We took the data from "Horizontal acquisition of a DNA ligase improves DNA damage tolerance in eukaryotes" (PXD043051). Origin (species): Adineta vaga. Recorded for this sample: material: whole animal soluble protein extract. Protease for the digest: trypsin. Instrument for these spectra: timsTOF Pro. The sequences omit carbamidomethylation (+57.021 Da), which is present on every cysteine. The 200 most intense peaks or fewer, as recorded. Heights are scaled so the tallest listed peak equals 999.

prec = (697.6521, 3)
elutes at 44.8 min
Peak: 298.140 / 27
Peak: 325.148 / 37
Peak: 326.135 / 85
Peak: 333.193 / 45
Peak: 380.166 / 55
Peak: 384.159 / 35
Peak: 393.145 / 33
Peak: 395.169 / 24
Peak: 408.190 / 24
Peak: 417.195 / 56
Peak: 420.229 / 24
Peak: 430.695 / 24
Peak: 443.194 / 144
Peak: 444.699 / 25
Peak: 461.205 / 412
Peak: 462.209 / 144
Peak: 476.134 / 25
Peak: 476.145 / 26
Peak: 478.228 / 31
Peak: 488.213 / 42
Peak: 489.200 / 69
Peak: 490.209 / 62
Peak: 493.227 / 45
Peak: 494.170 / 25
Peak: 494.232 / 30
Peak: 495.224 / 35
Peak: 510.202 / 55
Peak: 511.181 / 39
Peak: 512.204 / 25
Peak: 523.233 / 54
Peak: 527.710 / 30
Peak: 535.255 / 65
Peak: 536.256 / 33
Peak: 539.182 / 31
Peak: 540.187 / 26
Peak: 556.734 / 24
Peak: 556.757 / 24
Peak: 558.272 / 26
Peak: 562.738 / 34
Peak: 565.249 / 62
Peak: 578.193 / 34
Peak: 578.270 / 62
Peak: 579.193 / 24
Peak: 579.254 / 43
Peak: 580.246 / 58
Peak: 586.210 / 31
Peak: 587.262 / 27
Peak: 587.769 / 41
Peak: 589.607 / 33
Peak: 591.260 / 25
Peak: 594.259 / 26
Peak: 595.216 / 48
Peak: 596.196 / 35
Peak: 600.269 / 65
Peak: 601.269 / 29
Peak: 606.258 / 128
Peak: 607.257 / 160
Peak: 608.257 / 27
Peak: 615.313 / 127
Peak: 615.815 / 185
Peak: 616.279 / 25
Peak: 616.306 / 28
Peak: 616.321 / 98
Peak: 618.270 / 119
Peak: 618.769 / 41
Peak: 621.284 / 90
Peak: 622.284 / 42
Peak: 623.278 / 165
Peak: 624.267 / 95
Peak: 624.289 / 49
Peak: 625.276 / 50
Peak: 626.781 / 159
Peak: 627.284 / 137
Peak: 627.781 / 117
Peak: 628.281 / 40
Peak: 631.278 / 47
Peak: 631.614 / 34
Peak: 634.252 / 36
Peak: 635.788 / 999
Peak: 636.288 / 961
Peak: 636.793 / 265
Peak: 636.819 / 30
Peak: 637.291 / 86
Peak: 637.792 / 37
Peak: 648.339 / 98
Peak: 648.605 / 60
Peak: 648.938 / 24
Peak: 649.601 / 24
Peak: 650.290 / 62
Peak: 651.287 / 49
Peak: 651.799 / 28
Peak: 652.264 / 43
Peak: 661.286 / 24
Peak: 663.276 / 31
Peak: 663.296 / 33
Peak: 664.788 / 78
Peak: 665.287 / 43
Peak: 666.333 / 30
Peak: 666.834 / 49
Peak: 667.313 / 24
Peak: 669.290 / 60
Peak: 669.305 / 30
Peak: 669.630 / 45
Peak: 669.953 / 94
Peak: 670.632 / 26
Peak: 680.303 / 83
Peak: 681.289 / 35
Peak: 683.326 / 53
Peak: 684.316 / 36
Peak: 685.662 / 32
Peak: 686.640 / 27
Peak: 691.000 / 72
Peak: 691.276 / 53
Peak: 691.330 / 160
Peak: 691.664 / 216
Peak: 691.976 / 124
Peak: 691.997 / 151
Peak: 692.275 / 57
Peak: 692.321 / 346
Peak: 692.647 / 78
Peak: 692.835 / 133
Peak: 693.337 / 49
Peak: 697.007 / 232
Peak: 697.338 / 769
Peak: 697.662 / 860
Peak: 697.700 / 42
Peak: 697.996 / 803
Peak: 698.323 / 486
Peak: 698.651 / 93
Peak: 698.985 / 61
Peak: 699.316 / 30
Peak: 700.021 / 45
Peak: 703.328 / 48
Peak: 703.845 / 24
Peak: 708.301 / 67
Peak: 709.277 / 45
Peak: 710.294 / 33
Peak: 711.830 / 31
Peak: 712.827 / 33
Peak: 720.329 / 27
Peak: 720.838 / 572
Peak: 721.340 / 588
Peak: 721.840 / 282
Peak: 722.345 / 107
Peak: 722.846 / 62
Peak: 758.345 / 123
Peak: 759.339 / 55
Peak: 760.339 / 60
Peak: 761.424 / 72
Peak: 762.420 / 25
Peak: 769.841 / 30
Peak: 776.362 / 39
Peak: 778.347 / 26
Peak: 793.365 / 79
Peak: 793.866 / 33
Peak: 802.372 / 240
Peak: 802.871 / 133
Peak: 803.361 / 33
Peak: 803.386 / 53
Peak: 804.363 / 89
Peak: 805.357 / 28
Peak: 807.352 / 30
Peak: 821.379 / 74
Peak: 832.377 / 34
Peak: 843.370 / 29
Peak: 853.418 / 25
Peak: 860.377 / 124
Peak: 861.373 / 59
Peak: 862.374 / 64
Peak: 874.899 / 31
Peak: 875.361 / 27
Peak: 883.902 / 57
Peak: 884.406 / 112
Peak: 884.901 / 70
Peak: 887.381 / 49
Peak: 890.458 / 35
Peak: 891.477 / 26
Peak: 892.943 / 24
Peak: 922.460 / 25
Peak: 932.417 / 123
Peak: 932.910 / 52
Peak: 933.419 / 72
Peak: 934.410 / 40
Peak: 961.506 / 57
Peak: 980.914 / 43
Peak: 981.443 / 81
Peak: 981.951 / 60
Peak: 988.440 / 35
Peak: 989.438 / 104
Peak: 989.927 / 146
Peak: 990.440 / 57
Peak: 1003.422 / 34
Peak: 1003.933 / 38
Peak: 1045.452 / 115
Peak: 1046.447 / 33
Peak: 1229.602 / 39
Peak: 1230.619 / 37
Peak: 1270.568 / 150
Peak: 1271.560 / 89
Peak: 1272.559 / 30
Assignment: LND(-h2o)YYGLPQGTEHQCWK [favoured] / IND(-h2o)YYGLPQGTEHQCWK [outside chance]
These differ only by I and L, which have the same mass.
Annotation under the best match: 325.15 (b3), 333.19 (y2), 384.16 (YYG internal), 395.17 (EHQ internal), 488.21 (b4), 493.23 (y3), 494.23 (y3 isotope), 523.23 (y8++), 587.26 (y9++), 589.61 (y14+++), 621.28 (y4), 622.28 (y4 isotope), 626.78 (y10-H2O++), 627.28 (y10-H2O++ isotope), 627.78 (y10-H2O++ 2nd isotope), 628.28 (y10-H2O++ 3rd isotope), 634.25 (b5-NH3), 635.79 (y10++), 636.29 (y10++ isotope), 636.79 (y10++ 2nd isotope), 637.29 (y10++ 3rd isotope), 650.29 (PQGTEH internal), 651.29 (PQGTEH internal isotope), 680.30 (a6), 683.33 (y11-H2O++), 691.28 (b6-NH3), 691.98 (precursor-NH3+++), 692.32 (y11++), 708.30 (b6), 711.83 (y12-H2O++), 720.84 (y12++), 721.34 (y12++ isotope), 721.84 (y12++ 2nd isotope), 722.35 (y12++ 3rd isotope), 758.35 (y5), 793.37 (y13-H2O++), 793.87 (y13-H2O++ isotope), 802.37 (y13++), 802.87 (y13++ isotope), 803.36 (b7-H2O), 804.36 (b7-NH3), 821.38 (b7), 874.90 (y14-H2O++), 883.90 (y14++), 884.41 (y14++ isotope), 884.90 (y14++ 2nd isotope), 887.38 (y6), 932.42 (y15++), 932.91 (y15++ isotope), 933.42 (y15++ 2nd isotope), 980.91 (y16-NH3++), 988.44 (y7), 989.44 (y16++), 1045.45 (y8), 1046.45 (y8 isotope), 1270.57 (y10)